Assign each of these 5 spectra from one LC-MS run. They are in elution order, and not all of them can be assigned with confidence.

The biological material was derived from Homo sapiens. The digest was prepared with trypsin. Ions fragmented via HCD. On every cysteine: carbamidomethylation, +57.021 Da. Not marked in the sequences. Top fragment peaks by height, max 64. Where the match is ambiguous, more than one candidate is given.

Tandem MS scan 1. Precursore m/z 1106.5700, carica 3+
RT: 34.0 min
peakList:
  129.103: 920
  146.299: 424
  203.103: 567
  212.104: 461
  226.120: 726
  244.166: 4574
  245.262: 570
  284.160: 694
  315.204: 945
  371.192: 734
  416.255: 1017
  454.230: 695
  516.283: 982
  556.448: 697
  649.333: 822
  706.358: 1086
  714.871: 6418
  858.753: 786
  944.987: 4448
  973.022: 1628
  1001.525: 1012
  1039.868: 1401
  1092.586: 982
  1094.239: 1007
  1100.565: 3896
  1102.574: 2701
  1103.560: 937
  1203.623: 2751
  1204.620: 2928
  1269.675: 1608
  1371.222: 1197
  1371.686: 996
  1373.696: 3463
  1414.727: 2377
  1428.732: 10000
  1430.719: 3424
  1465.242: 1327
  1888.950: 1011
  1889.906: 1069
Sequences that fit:
- CKDYLVKIFEELTLHKPTQVM[+15.9949]PCRAPK, low, 55%
Measured neutral mass: 3316.688 Da
Fragment ions: 129.103 y1-H2O, 244.166 y2, 315.204 y3, 706.358 y12-NH3 2+, 714.871 y12 2+, 1100.565 p-H2O 3+, 1428.732 y12

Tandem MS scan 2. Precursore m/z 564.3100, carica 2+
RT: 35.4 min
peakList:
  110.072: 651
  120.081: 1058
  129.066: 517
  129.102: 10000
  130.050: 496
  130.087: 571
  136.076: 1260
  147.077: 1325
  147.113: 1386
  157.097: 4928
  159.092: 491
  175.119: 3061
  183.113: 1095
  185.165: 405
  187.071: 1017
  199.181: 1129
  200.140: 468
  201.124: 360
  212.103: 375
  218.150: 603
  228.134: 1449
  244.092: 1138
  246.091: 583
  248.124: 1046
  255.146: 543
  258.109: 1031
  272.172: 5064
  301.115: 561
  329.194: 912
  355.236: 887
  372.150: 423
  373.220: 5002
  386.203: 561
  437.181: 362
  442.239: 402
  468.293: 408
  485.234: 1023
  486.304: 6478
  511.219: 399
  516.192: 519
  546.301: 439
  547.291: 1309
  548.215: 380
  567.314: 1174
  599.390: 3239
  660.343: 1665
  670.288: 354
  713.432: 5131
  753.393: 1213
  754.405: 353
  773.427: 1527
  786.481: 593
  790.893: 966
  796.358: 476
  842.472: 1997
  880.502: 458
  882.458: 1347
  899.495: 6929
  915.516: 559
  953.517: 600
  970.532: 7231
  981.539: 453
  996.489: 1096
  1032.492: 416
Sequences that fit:
- GVAGENLLTPR selected as M+1, high, 90%
Formula: C48H83N15O16
Calculated monoisotopic mass: 1125.6142 Da
Explained intensity: 67%
Measured neutral mass: 1126.605 Da (M+1 peak)
Fragment ions: 129.066 internal AG, 129.102 a2, 157.097 b2, 175.119 y1, 187.071 internal GE, 200.140 a3, 228.134 b3, 244.092 internal EN, 255.146 y2-NH3, 258.109 internal AGE, 272.172 y2, 301.115 internal GEN, 372.150 internal AGEN, 373.220 y3, 468.293 y4-H2O, 486.304 y4, 511.219 b6-NH3, 599.390 y5, 713.432 y6, 754.405 b8, 842.472 y7, 899.495 y8, 970.532 y9

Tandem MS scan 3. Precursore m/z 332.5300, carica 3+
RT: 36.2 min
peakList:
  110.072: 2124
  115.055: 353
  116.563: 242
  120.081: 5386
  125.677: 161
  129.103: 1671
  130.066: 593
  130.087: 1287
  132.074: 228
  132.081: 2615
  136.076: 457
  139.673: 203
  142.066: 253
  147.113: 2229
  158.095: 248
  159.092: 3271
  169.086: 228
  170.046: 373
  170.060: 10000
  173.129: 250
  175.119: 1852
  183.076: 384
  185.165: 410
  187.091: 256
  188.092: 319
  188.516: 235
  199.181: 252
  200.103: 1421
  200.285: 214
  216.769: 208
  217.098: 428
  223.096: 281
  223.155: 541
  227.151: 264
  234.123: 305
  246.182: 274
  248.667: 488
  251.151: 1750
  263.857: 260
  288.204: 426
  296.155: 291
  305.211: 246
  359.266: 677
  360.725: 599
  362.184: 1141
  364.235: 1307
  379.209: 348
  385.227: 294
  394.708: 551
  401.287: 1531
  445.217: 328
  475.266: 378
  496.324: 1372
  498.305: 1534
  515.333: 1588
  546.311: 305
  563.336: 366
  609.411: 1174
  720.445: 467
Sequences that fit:
- WAQ[+0.9840]IHLVK, low, 50%
- WAQIHLVK selected as M+1, low, 50%
Deamidation and a 13C precursor both add about 1 Da.
Measured neutral mass: 994.568 Da
Fragment ions for the leading candidate: 110.072 immonium H, 129.103 y1-H2O, 130.087 y1-NH3, 147.113 y1, 159.092 immonium W, 246.182 y2, 248.667 y4 2+, 305.211 y5 2+, 359.266 y3, 364.235 internal IHL, 496.324 y4, 609.411 y5

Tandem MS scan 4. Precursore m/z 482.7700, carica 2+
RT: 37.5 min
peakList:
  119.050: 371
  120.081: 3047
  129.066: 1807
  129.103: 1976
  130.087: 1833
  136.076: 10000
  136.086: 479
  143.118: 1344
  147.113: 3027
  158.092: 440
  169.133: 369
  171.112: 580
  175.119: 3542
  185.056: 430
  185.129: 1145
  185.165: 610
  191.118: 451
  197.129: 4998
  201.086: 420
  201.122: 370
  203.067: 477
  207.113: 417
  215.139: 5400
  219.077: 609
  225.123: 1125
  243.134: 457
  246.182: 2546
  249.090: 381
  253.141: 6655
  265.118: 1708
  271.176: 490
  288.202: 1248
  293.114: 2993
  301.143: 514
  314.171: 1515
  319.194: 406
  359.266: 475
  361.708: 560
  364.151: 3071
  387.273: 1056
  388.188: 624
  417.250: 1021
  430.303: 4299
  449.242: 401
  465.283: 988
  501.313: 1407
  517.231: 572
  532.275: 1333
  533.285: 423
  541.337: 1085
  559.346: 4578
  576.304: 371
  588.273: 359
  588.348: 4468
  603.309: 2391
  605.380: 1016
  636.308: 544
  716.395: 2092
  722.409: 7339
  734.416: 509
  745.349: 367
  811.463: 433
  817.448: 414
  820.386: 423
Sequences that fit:
- ELYEALVK, very high, 99%
Formula: C45H73N9O14
Calculated monoisotopic mass: 963.5277 Da
Precursor error: -2.3 ppm
Explained intensity: 53%
Measured neutral mass: 963.525 Da
Fragment ions: 129.103 y1-H2O, 130.087 y1-NH3, 136.076 immonium Y, 147.113 y1, 185.129 internal AL, 201.086 internal EA, 215.139 a2, 225.123 b2-H2O, 243.134 b2, 246.182 y2, 265.118 internal YE-CO, 293.114 internal YE, 314.171 internal EAL, 359.266 y3, 361.708 y6 2+, 364.151 internal YEA, 388.188 b3-H2O, 430.303 y4, 517.231 b4-H2O, 541.337 y5-H2O, 559.346 y5, 588.273 b5-H2O, 722.409 y6

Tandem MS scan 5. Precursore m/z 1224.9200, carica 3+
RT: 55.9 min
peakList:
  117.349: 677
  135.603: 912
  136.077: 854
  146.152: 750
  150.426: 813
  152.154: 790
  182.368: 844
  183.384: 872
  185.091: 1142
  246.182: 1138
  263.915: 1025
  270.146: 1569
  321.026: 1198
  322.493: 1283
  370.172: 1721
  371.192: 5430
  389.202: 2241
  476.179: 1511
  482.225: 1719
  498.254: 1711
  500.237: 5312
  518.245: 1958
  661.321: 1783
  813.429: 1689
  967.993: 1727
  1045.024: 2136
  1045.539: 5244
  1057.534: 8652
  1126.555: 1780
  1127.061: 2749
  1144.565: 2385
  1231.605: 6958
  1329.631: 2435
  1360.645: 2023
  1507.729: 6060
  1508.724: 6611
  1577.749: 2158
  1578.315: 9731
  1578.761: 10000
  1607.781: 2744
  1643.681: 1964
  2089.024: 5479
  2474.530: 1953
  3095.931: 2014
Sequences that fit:
- SSLTEPTAEVYN[+0.9840]QYPSNALVFESSPFNTGSAHVK, low, 55%
- SSLTEPTAEVYNQ[+0.9840]YPSNALVFESSPFNTGSAHVK, very low, 25%
- SSLTEPTAEVYNQYPSNALVFESSPFNTGSAHVK selected as M+1, very low, 10%
Measured neutral mass: 3671.738 Da
Fragment ions for the leading candidate: 136.077 immonium Y, 185.091 internal PS, 246.182 y2, 270.146 b3-H2O, 370.172 internal PSNA, 371.192 b4-H2O, 389.202 b4, 498.254 internal PTAEV, 500.237 b5-H2O, 518.245 b5, 661.321 internal PTAEVY, 813.429 y8, 1045.024 y20 2+, 1057.534 y10, 1126.555 y21 2+, 1127.061 y21 2+ 13C, 1144.565 y11, 1231.605 y12, 1329.631 y24 2+, 1360.645 y13, 1507.729 y14, 1508.724 y14 13C, 2089.024 y20